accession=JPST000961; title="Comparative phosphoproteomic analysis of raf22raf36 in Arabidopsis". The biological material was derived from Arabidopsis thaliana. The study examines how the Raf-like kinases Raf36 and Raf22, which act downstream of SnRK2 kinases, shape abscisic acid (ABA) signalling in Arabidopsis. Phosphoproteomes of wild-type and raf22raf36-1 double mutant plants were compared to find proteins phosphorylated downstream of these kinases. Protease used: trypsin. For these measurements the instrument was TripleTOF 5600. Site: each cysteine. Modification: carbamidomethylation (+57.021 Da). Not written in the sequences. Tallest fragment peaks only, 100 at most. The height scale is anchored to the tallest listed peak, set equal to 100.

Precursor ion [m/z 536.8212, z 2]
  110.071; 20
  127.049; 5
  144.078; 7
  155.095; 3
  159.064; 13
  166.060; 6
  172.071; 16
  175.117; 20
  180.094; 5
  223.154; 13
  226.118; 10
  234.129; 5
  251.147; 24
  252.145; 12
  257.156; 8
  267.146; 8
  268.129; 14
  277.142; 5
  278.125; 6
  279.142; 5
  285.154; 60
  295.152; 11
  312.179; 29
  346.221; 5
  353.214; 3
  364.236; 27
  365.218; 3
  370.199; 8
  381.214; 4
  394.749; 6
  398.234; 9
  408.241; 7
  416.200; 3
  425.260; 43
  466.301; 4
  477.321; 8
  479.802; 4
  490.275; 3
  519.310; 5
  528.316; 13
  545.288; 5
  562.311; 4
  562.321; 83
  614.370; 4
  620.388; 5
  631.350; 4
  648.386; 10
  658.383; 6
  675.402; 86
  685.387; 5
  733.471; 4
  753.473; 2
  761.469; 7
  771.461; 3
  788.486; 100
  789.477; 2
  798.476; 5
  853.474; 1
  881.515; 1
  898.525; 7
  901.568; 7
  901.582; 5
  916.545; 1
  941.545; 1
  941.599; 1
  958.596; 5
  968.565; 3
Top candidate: NGILQMIKR (secure)
PTMs: none | Formula: C46H85N15O12S | Calculated mass: 1071.6223 Da | Mass error: +5.2 ppm | Explained intensity: 46% | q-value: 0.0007 | Measured neutral mass: 1071.628 Da
Ions assigned: 175.12 y1, 675.40 y5, 788.49 y6, 394.75 y6++, 901.57 y7, 958.60 y8, 479.80 y8++, 172.07 b2, 285.15 b3, 398.23 b4, 898.53 b8, 658.38 y5-NH3, 771.46 y6-NH3, 941.55 y8-NH3, 267.15 b3-H2O, 268.13 b3-NH3, 381.21 b4-NH3, 144.08 a2, 257.16 a3, 528.32 prec-NH3++